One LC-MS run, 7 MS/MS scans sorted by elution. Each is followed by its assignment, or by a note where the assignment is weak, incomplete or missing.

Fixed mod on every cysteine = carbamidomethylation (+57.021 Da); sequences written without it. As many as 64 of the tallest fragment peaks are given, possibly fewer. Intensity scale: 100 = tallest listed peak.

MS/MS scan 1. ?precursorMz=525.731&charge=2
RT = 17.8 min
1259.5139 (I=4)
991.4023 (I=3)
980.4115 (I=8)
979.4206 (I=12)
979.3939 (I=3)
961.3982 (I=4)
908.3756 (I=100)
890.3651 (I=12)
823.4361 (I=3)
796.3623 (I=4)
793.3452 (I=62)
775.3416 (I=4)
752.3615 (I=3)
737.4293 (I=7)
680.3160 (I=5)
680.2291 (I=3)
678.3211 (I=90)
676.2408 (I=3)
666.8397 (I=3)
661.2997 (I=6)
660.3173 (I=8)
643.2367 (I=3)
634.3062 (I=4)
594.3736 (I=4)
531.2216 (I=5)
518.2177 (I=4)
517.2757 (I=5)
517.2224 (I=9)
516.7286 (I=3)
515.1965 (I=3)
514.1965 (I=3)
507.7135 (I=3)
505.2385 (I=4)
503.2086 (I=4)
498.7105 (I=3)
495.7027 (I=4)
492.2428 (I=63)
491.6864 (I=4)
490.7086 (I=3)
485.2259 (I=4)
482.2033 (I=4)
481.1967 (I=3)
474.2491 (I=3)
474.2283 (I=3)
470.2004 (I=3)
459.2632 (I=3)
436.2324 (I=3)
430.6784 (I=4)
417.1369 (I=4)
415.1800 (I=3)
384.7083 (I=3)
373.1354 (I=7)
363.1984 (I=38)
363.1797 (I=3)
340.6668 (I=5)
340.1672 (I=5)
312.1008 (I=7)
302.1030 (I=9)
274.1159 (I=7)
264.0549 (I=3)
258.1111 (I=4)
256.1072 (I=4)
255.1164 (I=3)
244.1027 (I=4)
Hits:
1. AADDWESTR: 99%
PTMs: none
Fragment annotation:
363.1984,y_3
492.2428,y_4
678.3211,y_5
793.3452,y_6
908.3756,y_7
979.4206,y_8
258.1111,b_3
373.1354,b_4
474.2283,y_4-H2O
660.3173,y_5-H2O
661.2997,y_5-NH3
775.3416,y_6-H2O
890.3651,y_7-H2O
961.3982,y_8-H2O
516.7286,precursor-H2O²⁺
517.2224,precursor-NH3²⁺

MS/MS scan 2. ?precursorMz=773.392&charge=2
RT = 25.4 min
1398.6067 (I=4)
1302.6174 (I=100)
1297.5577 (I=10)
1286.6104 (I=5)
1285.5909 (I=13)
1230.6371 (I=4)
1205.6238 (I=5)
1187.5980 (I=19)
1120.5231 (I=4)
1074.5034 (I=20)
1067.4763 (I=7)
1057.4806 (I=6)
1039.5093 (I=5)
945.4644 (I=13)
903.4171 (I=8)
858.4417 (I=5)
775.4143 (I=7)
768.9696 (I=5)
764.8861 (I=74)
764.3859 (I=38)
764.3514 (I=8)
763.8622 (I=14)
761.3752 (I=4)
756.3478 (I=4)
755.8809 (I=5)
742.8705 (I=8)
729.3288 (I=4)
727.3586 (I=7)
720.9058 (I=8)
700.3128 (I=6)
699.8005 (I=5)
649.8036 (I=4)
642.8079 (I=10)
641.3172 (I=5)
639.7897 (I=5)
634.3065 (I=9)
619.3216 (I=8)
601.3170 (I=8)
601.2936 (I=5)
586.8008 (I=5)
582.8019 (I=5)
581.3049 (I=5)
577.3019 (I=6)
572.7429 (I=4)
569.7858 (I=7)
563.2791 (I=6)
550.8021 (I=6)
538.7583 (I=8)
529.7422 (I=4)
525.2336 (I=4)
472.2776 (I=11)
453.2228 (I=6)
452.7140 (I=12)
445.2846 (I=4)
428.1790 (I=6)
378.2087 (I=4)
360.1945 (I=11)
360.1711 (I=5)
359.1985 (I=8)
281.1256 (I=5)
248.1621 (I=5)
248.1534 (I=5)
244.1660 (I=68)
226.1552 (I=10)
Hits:
1. QTSETRLEEIDPK: 90%
PTMs: none
Fragment annotation:
244.1660,y_2
472.2776,y_4
601.3170,y_5
550.8021,y_9²⁺
945.4644,b_8
1074.5034,b_9
1187.5980,b_10
1302.6174,b_11
226.1552,y_2-H2O
428.1790,b_4-H2O
1057.4806,b_9-NH3
1285.5909,b_11-NH3
642.8079,b_11-H2O²⁺
764.3859,precursor-H2O²⁺
764.8861,precursor-NH3²⁺

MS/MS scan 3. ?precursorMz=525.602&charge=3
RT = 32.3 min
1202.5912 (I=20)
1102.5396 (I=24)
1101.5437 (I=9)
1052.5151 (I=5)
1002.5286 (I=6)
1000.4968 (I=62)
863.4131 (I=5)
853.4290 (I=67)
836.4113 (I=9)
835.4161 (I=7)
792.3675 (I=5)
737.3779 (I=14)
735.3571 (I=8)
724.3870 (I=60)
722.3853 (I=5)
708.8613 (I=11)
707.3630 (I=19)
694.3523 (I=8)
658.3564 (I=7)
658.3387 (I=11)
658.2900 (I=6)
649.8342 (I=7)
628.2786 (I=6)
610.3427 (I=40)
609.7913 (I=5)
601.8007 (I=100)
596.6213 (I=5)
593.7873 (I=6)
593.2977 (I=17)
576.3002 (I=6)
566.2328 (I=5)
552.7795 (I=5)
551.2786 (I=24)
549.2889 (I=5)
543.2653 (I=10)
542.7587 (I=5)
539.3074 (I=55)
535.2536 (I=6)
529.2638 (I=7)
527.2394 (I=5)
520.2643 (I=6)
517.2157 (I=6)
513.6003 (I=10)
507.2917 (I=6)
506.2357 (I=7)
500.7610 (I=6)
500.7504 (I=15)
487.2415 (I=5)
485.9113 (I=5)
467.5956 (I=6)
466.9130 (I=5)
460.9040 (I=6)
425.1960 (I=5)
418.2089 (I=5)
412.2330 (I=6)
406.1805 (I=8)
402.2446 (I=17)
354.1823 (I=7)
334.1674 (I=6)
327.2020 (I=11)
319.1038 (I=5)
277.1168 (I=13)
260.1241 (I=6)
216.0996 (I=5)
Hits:
1. TGTITTFENAHNLR: 99%
PTMs: none
Fragment annotation:
402.2446,y_3
539.3074,y_4
610.3427,y_5
724.3870,y_6
853.4290,y_7
1000.4968,y_8
500.7504,y_8²⁺
1101.5437,y_9
551.2786,y_9²⁺
1202.5912,y_10
601.8007,y_10²⁺
658.3387,y_11²⁺
708.8613,y_12²⁺
737.3779,y_13²⁺
260.1241,b_3
707.3630,y_6-NH3
354.1823,y_6-NH3²⁺
835.4161,y_7-H2O
836.4113,y_7-NH3
418.2089,y_7-H2O²⁺
542.7587,y_9-NH3²⁺
649.8342,y_11-NH3²⁺
277.1168,internal FE

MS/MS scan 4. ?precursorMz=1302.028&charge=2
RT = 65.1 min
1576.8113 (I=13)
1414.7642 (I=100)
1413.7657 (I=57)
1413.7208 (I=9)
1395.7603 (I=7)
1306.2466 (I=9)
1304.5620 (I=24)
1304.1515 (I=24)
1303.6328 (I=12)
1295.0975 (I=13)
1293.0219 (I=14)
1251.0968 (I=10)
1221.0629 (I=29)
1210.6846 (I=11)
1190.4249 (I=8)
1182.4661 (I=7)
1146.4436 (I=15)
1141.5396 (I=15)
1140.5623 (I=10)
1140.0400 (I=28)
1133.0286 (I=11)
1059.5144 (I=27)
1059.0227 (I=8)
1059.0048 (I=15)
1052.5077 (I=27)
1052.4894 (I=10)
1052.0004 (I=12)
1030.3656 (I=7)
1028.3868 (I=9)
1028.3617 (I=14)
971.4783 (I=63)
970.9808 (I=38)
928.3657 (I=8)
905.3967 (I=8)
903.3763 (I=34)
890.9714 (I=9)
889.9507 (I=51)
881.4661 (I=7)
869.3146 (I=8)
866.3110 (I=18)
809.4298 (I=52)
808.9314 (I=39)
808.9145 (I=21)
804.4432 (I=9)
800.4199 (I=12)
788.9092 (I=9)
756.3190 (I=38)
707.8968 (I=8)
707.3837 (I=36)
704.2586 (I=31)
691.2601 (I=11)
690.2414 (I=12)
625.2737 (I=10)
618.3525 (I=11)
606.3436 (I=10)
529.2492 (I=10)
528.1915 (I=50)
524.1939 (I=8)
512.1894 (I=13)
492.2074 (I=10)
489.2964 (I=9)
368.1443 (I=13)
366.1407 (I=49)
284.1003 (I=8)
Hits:
1. HDCVMIFGPAVDDGYGCCYNPR: 60%
2. something unlisted: 40%
Fragment annotation:
1146.4436,y_9
512.1894,b_4
756.3190,b_6
903.3763,b_7
1293.0219,precursor-H2O²⁺

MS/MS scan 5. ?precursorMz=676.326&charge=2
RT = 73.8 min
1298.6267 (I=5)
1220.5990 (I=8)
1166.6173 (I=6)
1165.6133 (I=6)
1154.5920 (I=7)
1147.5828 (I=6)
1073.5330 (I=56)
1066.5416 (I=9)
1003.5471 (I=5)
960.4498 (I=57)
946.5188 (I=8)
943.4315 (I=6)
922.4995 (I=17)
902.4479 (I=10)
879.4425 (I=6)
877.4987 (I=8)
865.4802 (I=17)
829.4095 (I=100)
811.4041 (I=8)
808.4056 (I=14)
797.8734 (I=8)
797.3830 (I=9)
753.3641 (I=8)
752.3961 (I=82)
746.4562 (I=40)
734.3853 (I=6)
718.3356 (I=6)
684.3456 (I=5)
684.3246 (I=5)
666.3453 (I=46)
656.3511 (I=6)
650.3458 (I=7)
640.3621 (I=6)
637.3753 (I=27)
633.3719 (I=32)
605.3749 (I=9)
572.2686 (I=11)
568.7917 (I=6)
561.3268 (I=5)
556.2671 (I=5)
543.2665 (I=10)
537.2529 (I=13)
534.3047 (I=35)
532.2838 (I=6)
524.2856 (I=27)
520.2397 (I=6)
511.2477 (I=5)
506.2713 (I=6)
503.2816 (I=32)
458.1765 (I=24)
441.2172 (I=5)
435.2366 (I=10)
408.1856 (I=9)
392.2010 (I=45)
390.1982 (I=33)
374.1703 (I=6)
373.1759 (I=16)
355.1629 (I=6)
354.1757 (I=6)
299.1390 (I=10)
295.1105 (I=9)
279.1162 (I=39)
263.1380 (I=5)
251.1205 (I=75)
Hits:
1. MFLMYYLNEK: 99%
PTMs: none
Fragment annotation:
390.1982,y_3
503.2816,y_4
666.3453,y_5
829.4095,y_6
960.4498,y_7
1073.5330,y_8
1220.5990,y_9
279.1162,b_2
392.2010,b_3
373.1759,y_3-NH3
811.4041,y_6-H2O
943.4315,y_7-NH3
251.1205,a_2
295.1105,internal MY
458.1765,internal MYY
520.2397,internal YLNE

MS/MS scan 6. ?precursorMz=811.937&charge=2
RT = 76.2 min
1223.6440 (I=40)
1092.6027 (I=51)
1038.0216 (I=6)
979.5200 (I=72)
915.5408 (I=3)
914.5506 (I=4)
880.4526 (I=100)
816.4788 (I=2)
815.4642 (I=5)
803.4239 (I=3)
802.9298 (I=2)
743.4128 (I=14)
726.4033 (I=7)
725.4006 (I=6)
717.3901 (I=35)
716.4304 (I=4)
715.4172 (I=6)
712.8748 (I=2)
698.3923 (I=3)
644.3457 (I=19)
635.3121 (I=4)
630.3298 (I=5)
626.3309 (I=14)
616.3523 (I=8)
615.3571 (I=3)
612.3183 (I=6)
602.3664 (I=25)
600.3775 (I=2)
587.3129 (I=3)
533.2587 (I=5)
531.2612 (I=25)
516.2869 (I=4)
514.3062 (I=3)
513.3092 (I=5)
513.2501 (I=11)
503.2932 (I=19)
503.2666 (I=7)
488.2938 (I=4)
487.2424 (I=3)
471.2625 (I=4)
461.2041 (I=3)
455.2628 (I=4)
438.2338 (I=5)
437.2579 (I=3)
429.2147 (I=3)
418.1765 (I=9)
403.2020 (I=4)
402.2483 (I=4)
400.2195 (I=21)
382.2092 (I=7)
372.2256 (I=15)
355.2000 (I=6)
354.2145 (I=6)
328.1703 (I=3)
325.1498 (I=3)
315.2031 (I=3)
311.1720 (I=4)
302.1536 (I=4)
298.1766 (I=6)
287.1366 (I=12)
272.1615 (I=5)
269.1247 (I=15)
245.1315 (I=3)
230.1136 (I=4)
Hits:
1. GATGIMLVYDVTQVR: 99%
PTMs: none
Fragment annotation:
402.2483,y_3
503.2932,y_4
602.3664,y_5
717.3901,y_6
880.4526,y_7
979.5200,y_8
1092.6027,y_9
1223.6440,y_10
612.3183,y_10²⁺
230.1136,b_3
287.1366,b_4
400.2195,b_5
531.2612,b_6
644.3457,b_7
743.4128,b_8
269.1247,b_4-H2O
382.2092,b_5-H2O
513.2501,b_6-H2O
626.3309,b_7-H2O
725.4006,b_8-H2O
372.2256,a_5
503.2666,a_6
616.3523,a_7
715.4172,a_8
802.9298,precursor-H2O²⁺
803.4239,precursor-NH3²⁺
245.1315,internal IM
272.1615,internal TGI
302.1536,internal GIM
403.2020,internal TGIM

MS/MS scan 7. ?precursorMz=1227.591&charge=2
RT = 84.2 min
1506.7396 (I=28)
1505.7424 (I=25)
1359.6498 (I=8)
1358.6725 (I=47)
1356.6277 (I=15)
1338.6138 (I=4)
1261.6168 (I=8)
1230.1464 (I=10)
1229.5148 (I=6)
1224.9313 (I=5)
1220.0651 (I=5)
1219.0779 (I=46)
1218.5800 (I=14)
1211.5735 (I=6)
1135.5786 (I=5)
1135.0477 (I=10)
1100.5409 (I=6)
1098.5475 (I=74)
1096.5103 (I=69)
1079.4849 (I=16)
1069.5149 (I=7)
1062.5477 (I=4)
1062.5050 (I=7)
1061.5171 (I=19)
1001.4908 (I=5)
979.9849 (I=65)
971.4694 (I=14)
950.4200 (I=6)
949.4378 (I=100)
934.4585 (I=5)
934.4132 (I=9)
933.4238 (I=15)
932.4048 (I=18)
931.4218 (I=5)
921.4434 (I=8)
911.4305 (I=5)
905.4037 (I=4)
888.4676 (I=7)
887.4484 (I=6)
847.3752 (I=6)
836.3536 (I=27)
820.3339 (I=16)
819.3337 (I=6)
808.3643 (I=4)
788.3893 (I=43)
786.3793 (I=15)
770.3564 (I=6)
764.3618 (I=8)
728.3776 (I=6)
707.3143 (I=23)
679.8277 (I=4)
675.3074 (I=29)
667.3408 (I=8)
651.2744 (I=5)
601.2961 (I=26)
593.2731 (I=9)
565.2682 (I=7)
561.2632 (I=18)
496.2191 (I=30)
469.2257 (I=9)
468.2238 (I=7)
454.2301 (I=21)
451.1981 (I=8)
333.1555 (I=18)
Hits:
1. GQFYPNELFPYPNVLNEEQR: 99%
PTMs: none
Fragment annotation:
561.2632,y_4
675.3074,y_5
788.3893,y_6
887.4484,y_7
1001.4908,y_8
1098.5475,y_9
1261.6168,y_10
1358.6725,y_11
1505.7424,y_12
979.9849,y_16²⁺
1061.5171,y_17²⁺
1135.0477,y_18²⁺
333.1555,b_3
496.2191,b_4
593.2731,b_5
707.3143,b_6
836.3536,b_7
949.4378,b_8
1096.5103,b_9
1356.6277,b_11
971.4694,y_16-NH3²⁺
819.3337,b_7-NH3
931.4218,b_8-H2O
932.4048,b_8-NH3
1079.4849,b_9-NH3
1338.6138,b_11-H2O
468.2238,a_4
808.3643,a_7
921.4434,a_8
1218.5800,precursor-H2O²⁺
1219.0779,precursor-NH3²⁺
454.2301,internal PNEL
601.2961,internal PNELF
667.3408,internal PNVLNE
1506.7396,y_12 M+1

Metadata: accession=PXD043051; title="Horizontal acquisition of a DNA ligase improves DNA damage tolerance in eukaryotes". The origin of the sample is Adineta vaga. Conditions of this sample: material: whole animal soluble protein extract. The protein sample was treated with trypsin for digestion. Source instrument: timsTOF Pro.